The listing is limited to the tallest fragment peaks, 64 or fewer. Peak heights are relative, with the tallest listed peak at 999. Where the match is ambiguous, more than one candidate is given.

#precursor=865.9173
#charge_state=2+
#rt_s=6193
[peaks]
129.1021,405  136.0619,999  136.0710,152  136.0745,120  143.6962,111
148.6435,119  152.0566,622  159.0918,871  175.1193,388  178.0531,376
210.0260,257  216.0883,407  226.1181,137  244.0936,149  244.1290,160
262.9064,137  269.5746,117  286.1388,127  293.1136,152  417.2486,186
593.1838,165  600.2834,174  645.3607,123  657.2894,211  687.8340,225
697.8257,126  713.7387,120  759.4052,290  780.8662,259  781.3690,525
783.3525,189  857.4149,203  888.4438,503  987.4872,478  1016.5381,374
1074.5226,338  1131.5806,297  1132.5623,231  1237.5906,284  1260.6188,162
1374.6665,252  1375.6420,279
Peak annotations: 159.0918 [W immonium], 175.1193 [y1], 417.2486 [y3], 600.2834 [b5], 645.3607 [y5], 687.8340 [y11^2], 759.4052 [y6], 780.8662 [y12^2], 857.4149 [parent-NH3^2], 888.4438 [y7], 1016.5381 [y8], 1131.5806 [y9], 1260.6188 [y10], 1374.6665 [y11]
Rank 1: GLWNEDKENEVIER (0.99)
Modified residues: none
Chemical formula: C74H115N21O27
Theoretical neutral mass: 1729.8271 Da
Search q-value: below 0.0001
Source protein: Pyruvate dehydrogenase E1 component subunit alpha (pdhA, P60089)
Protein positions: 309-322
Residues whose order the peaks leave open: G1-L2, E10-V11, I12-E13

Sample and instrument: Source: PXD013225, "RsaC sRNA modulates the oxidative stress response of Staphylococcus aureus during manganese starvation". Sample origin: Staphylococcus aureus. Cleavage enzyme: trypsin.